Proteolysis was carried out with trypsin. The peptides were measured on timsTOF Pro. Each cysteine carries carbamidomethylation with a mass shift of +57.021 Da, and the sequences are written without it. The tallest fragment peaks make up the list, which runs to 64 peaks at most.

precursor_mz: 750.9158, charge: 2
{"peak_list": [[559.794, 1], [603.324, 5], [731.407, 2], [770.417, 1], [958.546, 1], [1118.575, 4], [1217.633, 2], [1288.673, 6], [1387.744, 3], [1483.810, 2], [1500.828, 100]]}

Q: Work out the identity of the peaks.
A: 1500.828 -> precursor, 1288.673 -> y11, 603.324 -> y5, 1118.575 -> y9, 1387.744 -> y12, 731.407 -> y6, 1217.633 -> y10, 559.794 -> y9++, 958.546 -> y8, 770.417 -> b7

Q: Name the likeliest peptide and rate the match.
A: IVAVCNLKPVTMR
Match confidence: secure, 99%

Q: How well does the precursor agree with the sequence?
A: The m/z calculates to 750.9231, so the error is -9.7 ppm.

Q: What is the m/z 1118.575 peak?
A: mz=1118.575; ion=y9; description=the last 9 residues (CNLKPVTMR), charge 1+

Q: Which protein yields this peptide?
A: tRNA-binding domain-containing protein (PDIGIT_LOCUS1919, A0A9W4XHN4), residues 393 to 405.